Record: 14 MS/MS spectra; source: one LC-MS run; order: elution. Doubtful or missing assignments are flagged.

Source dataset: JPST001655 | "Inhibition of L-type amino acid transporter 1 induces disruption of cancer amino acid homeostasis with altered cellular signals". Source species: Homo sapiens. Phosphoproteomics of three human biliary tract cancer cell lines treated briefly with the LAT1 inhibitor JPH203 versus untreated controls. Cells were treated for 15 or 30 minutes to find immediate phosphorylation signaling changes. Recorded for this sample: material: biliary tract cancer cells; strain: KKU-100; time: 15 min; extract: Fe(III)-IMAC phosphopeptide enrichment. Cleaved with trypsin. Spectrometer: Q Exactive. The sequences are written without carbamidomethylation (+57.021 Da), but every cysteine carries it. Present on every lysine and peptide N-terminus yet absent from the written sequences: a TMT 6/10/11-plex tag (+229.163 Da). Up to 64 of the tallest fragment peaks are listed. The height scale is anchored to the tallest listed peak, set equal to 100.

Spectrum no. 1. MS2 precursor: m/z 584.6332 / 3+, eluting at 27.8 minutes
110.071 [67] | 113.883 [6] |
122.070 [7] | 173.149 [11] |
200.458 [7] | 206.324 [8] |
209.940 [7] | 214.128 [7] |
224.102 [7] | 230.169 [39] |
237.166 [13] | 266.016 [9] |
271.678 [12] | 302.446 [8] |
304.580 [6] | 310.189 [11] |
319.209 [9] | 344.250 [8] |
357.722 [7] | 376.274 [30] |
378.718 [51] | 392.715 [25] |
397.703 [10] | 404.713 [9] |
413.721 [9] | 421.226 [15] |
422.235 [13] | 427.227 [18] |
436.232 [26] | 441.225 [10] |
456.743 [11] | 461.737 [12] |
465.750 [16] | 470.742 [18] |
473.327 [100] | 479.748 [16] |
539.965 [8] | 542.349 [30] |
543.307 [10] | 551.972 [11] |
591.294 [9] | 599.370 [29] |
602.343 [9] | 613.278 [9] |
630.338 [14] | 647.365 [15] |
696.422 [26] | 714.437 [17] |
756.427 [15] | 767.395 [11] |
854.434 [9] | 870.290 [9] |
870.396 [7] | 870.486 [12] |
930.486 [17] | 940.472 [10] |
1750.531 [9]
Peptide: RSSSHSSPGS(ph)PK
Posterior probability: 0.95
Runners-up: none
Backbone bonds with an ion: 6 of 11
Labelled peaks: 473.327 [y2], 110.071 [immonium H], 230.169 [tag ion], 376.274 [y1], 542.349 [y3-H3PO4], 599.370 [y4-H3PO4], 696.422 [y5-H3PO4], 436.232 [b6++], 392.715 [b5++], 470.742 [b7-H2O++], 427.227 [b6-H2O++], 479.748 [b7++], 647.365 [b4], 630.338 [b4-NH3], 237.166 [y2++], 271.678 [y3-H3PO4++], 870.486 [y7-H3PO4], 551.972 [precursor-H3PO4+++], 767.395 [b5-NH3], 940.472 [b7-H2O], 543.307 [b3-NH3], 397.703 [y5++], 591.294 [b10-H3PO4++], 854.434 [b6-NH3]

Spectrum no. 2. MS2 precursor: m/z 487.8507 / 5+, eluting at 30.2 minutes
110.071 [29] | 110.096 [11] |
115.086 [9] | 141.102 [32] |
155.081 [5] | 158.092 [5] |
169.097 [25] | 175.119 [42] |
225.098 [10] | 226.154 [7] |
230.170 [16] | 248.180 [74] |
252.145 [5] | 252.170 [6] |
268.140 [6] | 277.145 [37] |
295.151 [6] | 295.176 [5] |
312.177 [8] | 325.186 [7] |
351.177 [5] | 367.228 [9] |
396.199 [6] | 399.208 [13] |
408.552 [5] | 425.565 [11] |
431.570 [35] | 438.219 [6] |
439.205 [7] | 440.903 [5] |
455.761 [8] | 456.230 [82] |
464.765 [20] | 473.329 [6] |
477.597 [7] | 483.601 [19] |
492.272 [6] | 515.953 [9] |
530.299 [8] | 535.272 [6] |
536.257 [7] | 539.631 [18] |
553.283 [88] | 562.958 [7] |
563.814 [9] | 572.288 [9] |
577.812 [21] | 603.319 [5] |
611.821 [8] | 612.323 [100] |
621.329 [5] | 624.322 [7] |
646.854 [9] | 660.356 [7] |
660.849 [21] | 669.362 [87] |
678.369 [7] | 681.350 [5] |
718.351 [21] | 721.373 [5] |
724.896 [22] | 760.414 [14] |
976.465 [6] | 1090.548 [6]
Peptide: HASSS(ph)PESPKPAPAPGSHR
Posterior probability: 0.45
Runners-up: HASSSPES(ph)PKPAPAPGSHR 0.45; HAS(ph)SSPESPKPAPAPGSHR 0.05; HASS(ph)SPESPKPAPAPGSHR 0.05
The fragments leave the site open.
Labelled peaks (best match): 612.323 [b4], 553.283 [y5], 456.230 [y4], 175.119 [y1], 277.145 [y5++], 141.102 [internal PA-CO], 110.071 [immonium H], 169.097 [internal PA], 724.896 [b10-H3PO4++], 230.170 [tag ion], 399.208 [y3], 225.098 [internal SH], 572.288 [b12+++], 367.228 [b1], 312.177 [y2], 439.205 [y4-NH3], 624.322 [y6], 536.257 [y5-NH3], 295.151 [y2-NH3], 438.219 [y4-H2O], 535.272 [y5-H2O], 268.140 [y5-H2O++], 721.373 [y7], 155.081 [internal PG], 681.350 [b5-H3PO4], 158.092 [y1-NH3]

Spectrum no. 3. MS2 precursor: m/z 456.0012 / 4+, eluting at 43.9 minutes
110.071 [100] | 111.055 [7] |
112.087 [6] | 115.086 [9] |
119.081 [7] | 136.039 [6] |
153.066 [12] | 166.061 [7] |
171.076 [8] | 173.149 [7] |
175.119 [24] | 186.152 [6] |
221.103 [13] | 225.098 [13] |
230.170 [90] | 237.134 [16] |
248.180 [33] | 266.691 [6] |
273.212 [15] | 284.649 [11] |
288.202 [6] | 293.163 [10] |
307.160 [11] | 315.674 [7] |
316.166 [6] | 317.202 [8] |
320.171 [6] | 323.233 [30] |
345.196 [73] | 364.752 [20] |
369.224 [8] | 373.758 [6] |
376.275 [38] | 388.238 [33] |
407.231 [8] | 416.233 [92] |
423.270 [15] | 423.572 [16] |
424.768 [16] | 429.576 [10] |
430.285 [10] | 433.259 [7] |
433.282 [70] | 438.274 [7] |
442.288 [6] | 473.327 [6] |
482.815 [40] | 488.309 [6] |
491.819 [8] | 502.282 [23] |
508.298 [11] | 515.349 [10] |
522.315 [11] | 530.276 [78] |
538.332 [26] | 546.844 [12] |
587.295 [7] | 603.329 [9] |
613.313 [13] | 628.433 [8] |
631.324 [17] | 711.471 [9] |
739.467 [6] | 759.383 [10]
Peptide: DANTQVHT(ph)LRK
Posterior probability: 0.99
Runners-up: none
Backbone bonds with an ion: 8 of 10
Labelled peaks: 110.071 [immonium H], 416.233 [b2], 230.170 [tag ion], 530.276 [b3], 345.196 [b1], 433.282 [y5-H3PO4++], 482.815 [y6-H3PO4++], 376.275 [y1], 388.238 [a2], 323.233 [y3++], 502.282 [a3], 364.752 [y4-H3PO4++], 631.324 [b4], 237.134 [internal VH], 613.313 [b4-H2O], 546.844 [y7-H3PO4++], 515.349 [y2-NH3], 759.383 [b5], 603.329 [a4], 317.202 [a1], 628.433 [y3-NH3], 266.691 [y2++], 112.087 [immonium R-NH3]

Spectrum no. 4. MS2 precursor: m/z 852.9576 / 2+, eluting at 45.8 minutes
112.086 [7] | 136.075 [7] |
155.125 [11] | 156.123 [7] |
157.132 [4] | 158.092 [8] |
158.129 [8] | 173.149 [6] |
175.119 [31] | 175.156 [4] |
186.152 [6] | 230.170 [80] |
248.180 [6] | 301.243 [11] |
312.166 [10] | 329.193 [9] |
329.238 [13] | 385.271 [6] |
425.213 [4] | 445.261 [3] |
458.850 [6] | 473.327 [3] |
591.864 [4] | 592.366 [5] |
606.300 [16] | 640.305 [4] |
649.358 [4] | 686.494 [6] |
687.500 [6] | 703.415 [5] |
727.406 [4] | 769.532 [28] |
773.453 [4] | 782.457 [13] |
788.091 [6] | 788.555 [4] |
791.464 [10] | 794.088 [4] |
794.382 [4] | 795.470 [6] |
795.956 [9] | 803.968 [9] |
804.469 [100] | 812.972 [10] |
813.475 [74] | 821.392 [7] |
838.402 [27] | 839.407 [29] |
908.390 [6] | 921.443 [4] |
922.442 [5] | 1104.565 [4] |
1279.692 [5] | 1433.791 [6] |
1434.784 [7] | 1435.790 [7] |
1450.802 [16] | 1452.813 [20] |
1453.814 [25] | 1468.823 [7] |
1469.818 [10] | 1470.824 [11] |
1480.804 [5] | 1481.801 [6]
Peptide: VKT(ph)PTSQSYR
Posterior probability: 0.99
Runners-up: none
Backbone bonds with an ion: 6 of 9
Labelled peaks: 230.170 [tag ion], 175.119 [y1], 839.407 [y7 M+1], 769.532 [b3-H3PO4], 838.402 [y7], 329.238 [b1], 301.243 [a1], 803.968 [precursor-H3PO4++], 158.092 [y1-NH3], 112.086 [immonium R-NH3], 136.075 [immonium Y], 686.494 [b2], 592.366 [b7-H3PO4++ M+1], 922.442 [y8-H3PO4 M+1], 921.443 [y8-H3PO4], 591.864 [b7-H3PO4++], 640.305 [y5], 425.213 [y3]

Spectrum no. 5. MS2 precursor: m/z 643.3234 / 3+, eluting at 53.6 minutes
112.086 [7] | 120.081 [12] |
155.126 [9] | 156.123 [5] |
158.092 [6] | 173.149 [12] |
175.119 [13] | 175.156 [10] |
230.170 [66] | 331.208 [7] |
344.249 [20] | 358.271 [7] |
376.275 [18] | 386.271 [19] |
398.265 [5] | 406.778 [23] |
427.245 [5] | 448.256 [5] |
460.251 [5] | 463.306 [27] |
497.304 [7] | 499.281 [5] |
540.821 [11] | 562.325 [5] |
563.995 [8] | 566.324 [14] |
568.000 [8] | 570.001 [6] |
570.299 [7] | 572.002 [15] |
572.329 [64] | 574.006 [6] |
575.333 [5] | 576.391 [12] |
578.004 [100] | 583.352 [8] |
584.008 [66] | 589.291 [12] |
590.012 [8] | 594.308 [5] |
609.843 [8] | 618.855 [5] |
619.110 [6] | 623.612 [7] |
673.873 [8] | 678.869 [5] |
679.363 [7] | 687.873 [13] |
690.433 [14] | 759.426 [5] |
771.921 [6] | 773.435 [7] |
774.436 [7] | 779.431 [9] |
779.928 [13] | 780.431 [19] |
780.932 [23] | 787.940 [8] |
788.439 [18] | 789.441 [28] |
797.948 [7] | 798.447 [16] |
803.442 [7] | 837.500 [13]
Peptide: RQS(ph)S(ph)SRFNLSK
Posterior probability: 0.65
Runners-up: RQS(ph)SS(ph)RFNLSK 0.30
The fragments leave the site open.
Labelled peaks (best match): 230.170 [tag ion], 463.306 [y2], 386.271 [b1], 376.275 [y1], 690.433 [y4], 837.500 [y5], 120.081 [immonium F], 576.391 [y3], 540.821 [y7++], 583.352 [b3-H3PO4], 497.304 [y6++], 112.086 [immonium R-NH3], 575.333 [y8-H3PO4++]

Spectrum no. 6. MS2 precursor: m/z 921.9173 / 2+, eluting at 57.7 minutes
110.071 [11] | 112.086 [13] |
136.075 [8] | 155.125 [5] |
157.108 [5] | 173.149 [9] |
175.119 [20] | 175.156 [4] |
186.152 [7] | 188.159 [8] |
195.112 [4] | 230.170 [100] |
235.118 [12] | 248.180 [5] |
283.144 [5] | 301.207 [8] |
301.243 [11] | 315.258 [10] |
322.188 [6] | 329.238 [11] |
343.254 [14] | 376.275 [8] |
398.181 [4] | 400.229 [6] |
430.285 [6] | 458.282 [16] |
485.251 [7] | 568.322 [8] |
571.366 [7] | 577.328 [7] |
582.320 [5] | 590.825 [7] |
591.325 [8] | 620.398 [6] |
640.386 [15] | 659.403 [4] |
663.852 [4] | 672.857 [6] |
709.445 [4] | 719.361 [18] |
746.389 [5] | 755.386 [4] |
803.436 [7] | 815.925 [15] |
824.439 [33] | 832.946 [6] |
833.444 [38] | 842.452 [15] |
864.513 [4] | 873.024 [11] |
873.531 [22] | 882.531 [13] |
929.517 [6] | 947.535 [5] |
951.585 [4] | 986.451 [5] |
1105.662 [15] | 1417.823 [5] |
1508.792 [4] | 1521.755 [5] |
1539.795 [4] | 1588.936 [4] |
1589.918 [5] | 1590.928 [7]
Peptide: IYRS(ph)QS(ph)PHYFR
Posterior probability: 0.60
Runners-up: IY(ph)RSQS(ph)PHYFR 0.25; IY(ph)RS(ph)QSPHYFR 0.05
The fragments leave the site open.
Labelled peaks (best match): 230.170 [tag ion], 175.119 [y1], 719.361 [y5], 343.254 [b1], 112.086 [immonium R-NH3], 110.071 [immonium H], 315.258 [a1], 136.075 [immonium Y], 485.251 [y3], 322.188 [y2], 157.108 [y1-H2O]

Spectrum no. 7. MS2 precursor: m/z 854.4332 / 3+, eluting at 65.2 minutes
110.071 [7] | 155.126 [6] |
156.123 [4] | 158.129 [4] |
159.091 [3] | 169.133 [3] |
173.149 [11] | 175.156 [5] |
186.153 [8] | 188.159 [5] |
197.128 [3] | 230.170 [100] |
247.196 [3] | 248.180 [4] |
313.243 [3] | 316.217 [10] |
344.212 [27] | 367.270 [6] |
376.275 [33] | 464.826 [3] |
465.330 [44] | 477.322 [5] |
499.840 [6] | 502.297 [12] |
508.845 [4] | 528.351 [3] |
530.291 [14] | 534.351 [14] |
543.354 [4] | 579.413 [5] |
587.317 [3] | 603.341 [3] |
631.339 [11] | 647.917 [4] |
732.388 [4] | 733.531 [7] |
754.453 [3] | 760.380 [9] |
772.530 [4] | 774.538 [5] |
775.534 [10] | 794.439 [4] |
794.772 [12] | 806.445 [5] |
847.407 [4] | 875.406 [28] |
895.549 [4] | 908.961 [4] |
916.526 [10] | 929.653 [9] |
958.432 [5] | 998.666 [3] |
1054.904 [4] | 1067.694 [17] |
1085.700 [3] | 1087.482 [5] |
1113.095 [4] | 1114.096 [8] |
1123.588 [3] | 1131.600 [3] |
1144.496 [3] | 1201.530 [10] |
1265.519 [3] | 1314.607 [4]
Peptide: NWTEDM(ox)EGGISS(ph)PVKK
Posterior probability: 0.95
Runners-up: NWTEDM(ox)EGGIS(ph)SPVKK 0.05
The fragments leave the site open.
Backbone bonds with an ion: 9 of 15
Labelled peaks (best match): 230.170 [tag ion], 465.330 [y4++], 376.275 [y1], 875.406 [b5], 344.212 [b1], 530.291 [b2], 502.297 [a2], 631.339 [b3], 1201.530 [b9-CH4SO], 316.217 [a1], 760.380 [b4], 929.653 [y4], 733.531 [y2], 499.840 [y5-H3PO4++], 367.270 [y2++], 1087.482 [b7-CH4SO], 847.407 [a5], 543.354 [y6-H3PO4++], 732.388 [a4], 1314.607 [b10-CH4SO], 998.666 [y5-H3PO4], 1085.700 [y6-H3PO4], 603.341 [a3], 169.133 [internal PV-CO], 159.091 [immonium W], 197.128 [internal PV], 1265.519 [b9]

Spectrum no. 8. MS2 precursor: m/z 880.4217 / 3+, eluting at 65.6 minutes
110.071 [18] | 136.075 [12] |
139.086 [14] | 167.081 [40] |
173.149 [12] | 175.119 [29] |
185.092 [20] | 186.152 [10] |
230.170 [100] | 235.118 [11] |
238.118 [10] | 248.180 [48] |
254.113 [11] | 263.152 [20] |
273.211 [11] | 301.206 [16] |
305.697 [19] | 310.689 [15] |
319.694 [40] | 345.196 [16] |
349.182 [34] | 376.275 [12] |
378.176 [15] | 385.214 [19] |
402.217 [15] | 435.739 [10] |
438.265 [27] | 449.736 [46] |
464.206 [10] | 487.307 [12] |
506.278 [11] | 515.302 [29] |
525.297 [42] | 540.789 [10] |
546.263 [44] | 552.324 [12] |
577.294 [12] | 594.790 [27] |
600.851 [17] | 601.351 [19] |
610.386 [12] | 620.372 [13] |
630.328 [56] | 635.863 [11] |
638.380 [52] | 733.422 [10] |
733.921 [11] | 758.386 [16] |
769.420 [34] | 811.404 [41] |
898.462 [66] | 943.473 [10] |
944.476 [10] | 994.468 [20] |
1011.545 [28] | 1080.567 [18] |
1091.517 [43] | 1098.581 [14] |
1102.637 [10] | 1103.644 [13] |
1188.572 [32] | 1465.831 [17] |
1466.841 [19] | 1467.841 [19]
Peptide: AHSLMELSPSAPPGGS(ph)PHLDSSR
Posterior probability: 0.99
Runners-up: none
Backbone bonds with an ion: 13 of 22
Labelled peaks: 230.170 [tag ion], 898.462 [b6], 638.380 [b4], 449.736 [b6++], 546.263 [y11-H3PO4++], 1091.517 [y11-H3PO4], 525.297 [b3], 811.404 [y7], 167.081 [internal SP-H2O], 319.694 [b4++], 769.420 [b5], 349.182 [y3], 1188.572 [y12-H3PO4], 175.119 [y1], 1011.545 [b7], 594.790 [y12-H3PO4++], 438.265 [b2], 263.152 [b3++], 994.468 [y10-H3PO4], 185.092 [internal SP], 385.214 [b5++], 1080.567 [b8-H2O], 110.071 [immonium H], 301.206 [b1], 310.689 [b4-H2O++], 1098.581 [b8], 620.372 [b4-H2O], 577.294 [y5], 610.386 [a4], 273.211 [a1], 235.118 [internal PH], 506.278 [b7++], 464.206 [y4], 540.789 [b8-H2O++]

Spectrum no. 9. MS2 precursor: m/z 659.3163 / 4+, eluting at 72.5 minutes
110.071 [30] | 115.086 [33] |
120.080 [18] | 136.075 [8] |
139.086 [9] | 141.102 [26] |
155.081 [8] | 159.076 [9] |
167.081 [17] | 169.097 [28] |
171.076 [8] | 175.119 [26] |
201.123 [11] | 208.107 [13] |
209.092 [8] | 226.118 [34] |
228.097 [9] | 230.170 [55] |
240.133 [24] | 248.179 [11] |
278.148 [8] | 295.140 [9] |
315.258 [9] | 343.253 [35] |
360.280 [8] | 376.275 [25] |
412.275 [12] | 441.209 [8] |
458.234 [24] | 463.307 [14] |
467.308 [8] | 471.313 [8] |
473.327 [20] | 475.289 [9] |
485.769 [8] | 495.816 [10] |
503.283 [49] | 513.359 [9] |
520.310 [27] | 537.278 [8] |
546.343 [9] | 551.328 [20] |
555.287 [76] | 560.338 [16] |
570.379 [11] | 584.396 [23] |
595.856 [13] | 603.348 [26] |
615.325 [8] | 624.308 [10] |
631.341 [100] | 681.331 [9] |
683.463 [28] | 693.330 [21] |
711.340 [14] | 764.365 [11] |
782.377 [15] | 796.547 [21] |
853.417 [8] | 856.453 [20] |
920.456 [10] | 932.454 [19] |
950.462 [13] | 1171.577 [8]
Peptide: LCQPQSTGSLLGDPAASS(ph)PPGER
Posterior probability: 0.95
Runners-up: none
Backbone bonds with an ion: 7 of 22
Labelled peaks: 631.341 [b3], 555.287 [y5], 230.170 [tag ion], 503.283 [b2], 343.253 [b1], 175.119 [y1], 603.348 [a3], 240.133 [internal PAA], 458.234 [y4], 856.453 [b5], 782.377 [y8-H3PO4], 711.340 [y7-H3PO4], 950.462 [y10-H3PO4], 624.308 [y6-H3PO4], 315.258 [a1], 475.289 [a2], 278.148 [y5++], 441.209 [y4-NH3], 537.278 [y5-H2O], 853.417 [y9-H3PO4]

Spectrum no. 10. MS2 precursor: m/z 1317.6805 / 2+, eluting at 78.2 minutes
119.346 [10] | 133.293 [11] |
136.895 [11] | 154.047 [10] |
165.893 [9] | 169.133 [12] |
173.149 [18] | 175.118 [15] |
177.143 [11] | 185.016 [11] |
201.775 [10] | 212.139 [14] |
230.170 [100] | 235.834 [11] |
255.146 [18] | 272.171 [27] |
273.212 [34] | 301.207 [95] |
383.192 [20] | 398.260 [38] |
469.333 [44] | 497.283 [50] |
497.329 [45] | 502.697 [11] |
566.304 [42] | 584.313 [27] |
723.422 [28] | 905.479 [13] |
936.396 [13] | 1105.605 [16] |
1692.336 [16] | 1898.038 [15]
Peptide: APVPEPGLDLSLSPRPDS(ph)PQPR
Posterior probability: 0.60
Runners-up: APVPEPGLDLSLS(ph)PRPDSPQPR 0.25
The fragments leave the site open.
Labelled peaks (best match): 230.170 [tag ion], 301.207 [b1], 497.283 [y4], 497.329 [b3], 469.333 [a3], 566.304 [y5-H3PO4], 398.260 [b2], 273.212 [a1], 723.422 [b5], 272.171 [y2], 383.192 [internal PGLD], 255.146 [y2-NH3], 1105.605 [b9], 175.118 [y1]

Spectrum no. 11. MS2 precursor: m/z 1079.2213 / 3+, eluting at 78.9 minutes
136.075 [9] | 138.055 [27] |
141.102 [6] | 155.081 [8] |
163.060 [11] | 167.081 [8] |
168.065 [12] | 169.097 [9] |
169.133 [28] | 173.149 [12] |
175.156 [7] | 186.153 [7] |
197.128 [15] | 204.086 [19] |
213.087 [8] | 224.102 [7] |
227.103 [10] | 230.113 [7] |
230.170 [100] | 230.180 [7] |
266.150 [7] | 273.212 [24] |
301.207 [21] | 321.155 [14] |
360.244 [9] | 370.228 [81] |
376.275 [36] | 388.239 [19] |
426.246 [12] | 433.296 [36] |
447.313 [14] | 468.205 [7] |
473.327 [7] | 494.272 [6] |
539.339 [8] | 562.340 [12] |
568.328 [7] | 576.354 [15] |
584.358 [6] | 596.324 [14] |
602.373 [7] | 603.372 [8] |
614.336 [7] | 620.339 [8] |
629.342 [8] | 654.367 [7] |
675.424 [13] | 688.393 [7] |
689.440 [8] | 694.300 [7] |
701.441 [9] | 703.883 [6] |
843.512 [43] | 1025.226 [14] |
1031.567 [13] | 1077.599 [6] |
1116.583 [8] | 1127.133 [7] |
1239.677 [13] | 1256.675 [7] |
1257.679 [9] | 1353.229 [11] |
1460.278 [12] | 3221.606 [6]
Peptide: AS(ph)PEPELQLRPYQM(ox)EVAQPALEGK
Posterior probability: 0.90
Runners-up: none
Backbone bonds with an ion: 8 of 23
Labelled peaks: 230.170 [tag ion], 370.228 [b2-H3PO4], 843.512 [y6], 376.275 [y1], 433.296 [y2], 273.212 [a1], 301.207 [b1], 596.324 [b4-H3PO4], 675.424 [y4], 562.340 [y3], 136.075 [immonium Y], 468.205 [b2], 694.300 [b4]

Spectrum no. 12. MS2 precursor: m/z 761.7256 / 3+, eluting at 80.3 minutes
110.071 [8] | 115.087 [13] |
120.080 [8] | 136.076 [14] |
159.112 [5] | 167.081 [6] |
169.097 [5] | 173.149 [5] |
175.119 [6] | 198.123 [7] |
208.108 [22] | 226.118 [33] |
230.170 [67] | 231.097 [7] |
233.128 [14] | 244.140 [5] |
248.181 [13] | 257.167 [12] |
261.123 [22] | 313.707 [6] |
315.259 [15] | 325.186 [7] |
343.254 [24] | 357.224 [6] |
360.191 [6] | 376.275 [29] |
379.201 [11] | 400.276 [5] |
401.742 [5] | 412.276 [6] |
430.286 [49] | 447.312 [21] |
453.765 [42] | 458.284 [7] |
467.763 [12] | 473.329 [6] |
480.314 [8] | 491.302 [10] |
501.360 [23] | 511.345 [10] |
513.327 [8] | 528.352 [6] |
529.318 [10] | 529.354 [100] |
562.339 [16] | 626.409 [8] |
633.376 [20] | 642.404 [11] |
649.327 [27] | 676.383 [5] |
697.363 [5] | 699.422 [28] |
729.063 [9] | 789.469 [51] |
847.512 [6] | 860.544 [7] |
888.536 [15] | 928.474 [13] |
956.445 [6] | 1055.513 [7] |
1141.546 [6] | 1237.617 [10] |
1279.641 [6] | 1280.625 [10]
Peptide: LSVPYVPQVTDEDRLS(ph)R
Posterior probability: 0.99
Runners-up: none
Backbone bonds with an ion: 7 of 16
Labelled peaks: 529.354 [b3], 230.170 [tag ion], 789.469 [b5], 430.286 [b2], 226.118 [internal PQ], 649.327 [y11-H3PO4++], 343.254 [b1], 501.360 [a3], 261.123 [internal PY], 888.536 [b6], 315.259 [a1], 136.076 [immonium Y], 233.128 [internal PY-CO], 257.167 [y4-H3PO4++], 379.201 [y6-H3PO4++], 511.345 [b3-H2O], 729.063 [precursor-H3PO4+++], 626.409 [b4], 513.327 [y4-H3PO4], 860.544 [a6], 325.186 [internal VPQ], 198.123 [internal PQ-CO], 412.276 [b2-H2O], 357.224 [y3-H3PO4], 175.119 [y1], 360.191 [internal VPY], 244.140 [y2-H3PO4]

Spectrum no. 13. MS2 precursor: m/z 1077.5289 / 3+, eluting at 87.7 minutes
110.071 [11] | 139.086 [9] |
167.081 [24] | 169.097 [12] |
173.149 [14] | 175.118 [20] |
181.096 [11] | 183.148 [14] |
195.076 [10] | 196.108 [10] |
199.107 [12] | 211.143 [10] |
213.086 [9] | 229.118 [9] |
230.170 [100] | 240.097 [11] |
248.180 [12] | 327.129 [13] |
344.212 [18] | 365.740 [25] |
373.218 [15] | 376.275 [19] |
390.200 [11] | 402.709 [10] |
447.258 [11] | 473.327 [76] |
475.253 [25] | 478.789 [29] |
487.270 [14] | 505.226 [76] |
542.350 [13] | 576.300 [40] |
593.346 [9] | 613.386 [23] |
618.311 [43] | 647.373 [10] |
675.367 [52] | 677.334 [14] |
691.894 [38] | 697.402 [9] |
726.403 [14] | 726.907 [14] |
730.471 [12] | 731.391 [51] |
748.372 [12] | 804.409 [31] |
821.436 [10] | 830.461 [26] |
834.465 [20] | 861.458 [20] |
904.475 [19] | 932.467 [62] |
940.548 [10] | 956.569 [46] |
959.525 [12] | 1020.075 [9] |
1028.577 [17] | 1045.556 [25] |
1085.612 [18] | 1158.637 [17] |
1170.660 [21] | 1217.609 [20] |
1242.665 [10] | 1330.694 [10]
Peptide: NMTVEQLLTGS(ph)PTS(ph)PTVEPEKPTR
Posterior probability: 0.65
Runners-up: NMTVEQLLTGSPT(ph)S(ph)PTVEPEKPTR 0.20; NMTVEQLLT(ph)GS(ph)PTSPTVEPEKPTR 0.05; NMTVEQLLT(ph)GSPTS(ph)PTVEPEKPTR 0.05
The fragments leave the site open.
Labelled peaks (best match): 230.170 [tag ion], 932.467 [b6], 675.367 [b4], 956.569 [y6], 576.300 [b3], 691.894 [y10++], 804.409 [b5], 478.789 [y6++], 475.253 [b2], 1045.556 [b7], 365.740 [y4++], 175.118 [y1], 904.475 [a6], 344.212 [b1], 1085.612 [y7], 1158.637 [b8], 373.218 [y3], 726.907 [y11-H3PO4++ M+1], 726.403 [y11-H3PO4++], 730.471 [y4], 447.258 [a2], 647.373 [a4], 1242.665 [b9-NH3]

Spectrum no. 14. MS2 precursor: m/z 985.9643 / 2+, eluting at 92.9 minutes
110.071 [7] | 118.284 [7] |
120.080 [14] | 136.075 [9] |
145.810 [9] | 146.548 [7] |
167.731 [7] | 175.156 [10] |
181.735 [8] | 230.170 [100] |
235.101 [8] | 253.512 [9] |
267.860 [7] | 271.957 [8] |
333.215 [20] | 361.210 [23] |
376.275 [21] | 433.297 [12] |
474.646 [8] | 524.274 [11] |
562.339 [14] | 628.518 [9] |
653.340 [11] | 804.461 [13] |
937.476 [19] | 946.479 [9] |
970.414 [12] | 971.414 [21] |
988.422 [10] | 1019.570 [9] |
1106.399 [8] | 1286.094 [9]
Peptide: MYS(ph)FDDVLEEGK
Posterior probability: 0.99
Runners-up: none
Backbone bonds with an ion: 6 of 11
Labelled peaks: 230.170 [tag ion], 361.210 [b1], 376.275 [y1], 333.215 [a1], 120.080 [immonium F], 562.339 [y3], 804.461 [y5], 970.414 [b6-H3PO4], 433.297 [y2], 524.274 [b2], 136.075 [immonium Y]